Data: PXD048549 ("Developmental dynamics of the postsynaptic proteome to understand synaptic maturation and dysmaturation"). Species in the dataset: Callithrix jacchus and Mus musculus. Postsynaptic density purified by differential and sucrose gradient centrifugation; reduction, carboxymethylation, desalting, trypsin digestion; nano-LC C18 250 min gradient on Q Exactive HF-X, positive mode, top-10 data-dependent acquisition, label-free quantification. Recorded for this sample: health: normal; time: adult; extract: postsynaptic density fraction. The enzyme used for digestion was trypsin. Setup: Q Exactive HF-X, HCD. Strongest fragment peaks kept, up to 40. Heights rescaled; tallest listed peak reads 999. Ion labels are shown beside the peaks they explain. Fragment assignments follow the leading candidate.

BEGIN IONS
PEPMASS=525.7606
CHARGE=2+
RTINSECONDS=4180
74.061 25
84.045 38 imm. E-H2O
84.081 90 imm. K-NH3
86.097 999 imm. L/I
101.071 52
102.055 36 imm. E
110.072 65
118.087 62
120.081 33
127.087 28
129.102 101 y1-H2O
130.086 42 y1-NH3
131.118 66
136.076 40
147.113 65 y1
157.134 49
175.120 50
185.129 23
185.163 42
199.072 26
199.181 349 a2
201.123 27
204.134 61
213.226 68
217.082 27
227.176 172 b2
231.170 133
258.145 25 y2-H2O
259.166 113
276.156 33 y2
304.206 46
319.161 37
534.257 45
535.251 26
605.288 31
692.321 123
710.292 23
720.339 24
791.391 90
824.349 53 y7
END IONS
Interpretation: LLNSSMEEK, probability 0.98
Modified residues: none | Calculated monoisotopic mass: 1049.5063 Da | Error: +0.3 ppm | Backbone bonds with an ion: 3 of 8 | Measured neutral mass: 1049.507 Da